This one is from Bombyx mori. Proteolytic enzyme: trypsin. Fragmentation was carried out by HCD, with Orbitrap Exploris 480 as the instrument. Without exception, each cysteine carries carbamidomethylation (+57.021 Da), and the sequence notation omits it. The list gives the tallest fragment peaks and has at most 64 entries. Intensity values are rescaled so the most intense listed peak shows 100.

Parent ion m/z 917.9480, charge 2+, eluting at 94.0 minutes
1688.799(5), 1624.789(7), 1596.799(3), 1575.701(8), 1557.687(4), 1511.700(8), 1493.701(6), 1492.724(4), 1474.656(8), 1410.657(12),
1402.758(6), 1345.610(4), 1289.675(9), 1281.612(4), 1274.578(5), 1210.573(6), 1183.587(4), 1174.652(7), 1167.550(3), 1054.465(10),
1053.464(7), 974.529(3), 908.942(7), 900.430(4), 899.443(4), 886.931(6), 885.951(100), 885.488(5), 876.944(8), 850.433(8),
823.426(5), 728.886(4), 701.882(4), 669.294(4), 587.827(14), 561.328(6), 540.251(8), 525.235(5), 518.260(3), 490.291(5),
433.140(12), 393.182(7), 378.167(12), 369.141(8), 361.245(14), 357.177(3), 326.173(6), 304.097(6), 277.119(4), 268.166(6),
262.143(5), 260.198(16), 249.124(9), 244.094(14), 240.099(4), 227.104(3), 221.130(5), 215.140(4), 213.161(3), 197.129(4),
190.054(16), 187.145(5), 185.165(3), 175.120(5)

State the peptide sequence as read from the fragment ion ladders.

The 2+ precursor ion, m/z 917.9480, has neutral mass 1833.881 Da.

From a start of water plus a proton (19.018), the y ions read from the C-terminal end:
y2 260.198: +241.180 = tentatively K + L/I, order unknown
y3 361.245: +101.047 = T
y4 490.291: +129.046 = E
y5 561.328: +71.037 = A
y? 974.529: +413.201 = unidentified residues
y? 1174.652: +200.123 = tentatively L/I + S, or T + V, order unknown
y? 1289.675: +115.023 = D
y? 1402.758: +113.083 = L/I
From the last y ion up to MH+: 432.13 = unidentified residues

b ladder, starting at 1.007 for a proton, read from the N-terminus:
b1 190.054: +189.047 = M(+15.99) with the terminal +42.01
b2 304.097: +114.043 = N
b3 433.140: +129.043 = E
b? 1274.578: +841.438 = unidentified residues
b? 1345.610: +71.032 = A
b? 1474.656: +129.046 = E
b? 1575.701: +101.045 = T
b? 1688.799: +113.098 = L/I
Delta mass, final b ion to full peptide (MH+ minus water): 128.08 = K

From these steps alone: (ac)-M(ox)NELD[gap 200.123][gap 413.201]AETLK. Leu and Ile weigh the same, so both are written L.

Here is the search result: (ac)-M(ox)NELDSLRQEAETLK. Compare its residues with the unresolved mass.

200.123 Da is SL, whose residues add up to 200.116.
413.201 Da is RQE, whose residues add up to 413.202.
Total: 1833.878 Da calculated, 1833.881 Da from the precursor.

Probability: 99%
Fragment annotation: precursor-CH4SO++ 885.95, b(1) 190.05, y(2) 260.20, y(3) 361.25, y(10)++ 587.83, b(3) 433.14, b(12)-CH4SO 1410.66, y(11) 1289.68, b(3)-CH4SO 369.14, b(12) 1474.66, b(13)-CH4SO 1511.70, b(13) 1575.70, precursor-H2O++ 908.94, y(10) 1174.65, b(14)-CH4SO 1624.79, b(10)-CH4SO 1210.57, b(2) 304.10, y(5) 561.33, y(12) 1402.76, y(14)++ 823.43, b(10) 1274.58, b(14) 1688.80, y(4) 490.29, b(11)-CH4SO 1281.61, b(11) 1345.61, b(2)-CH4SO 240.10, y(12)++ 701.88, b(13)-H2O 1557.69, y(8) 974.53, int NEL 357.18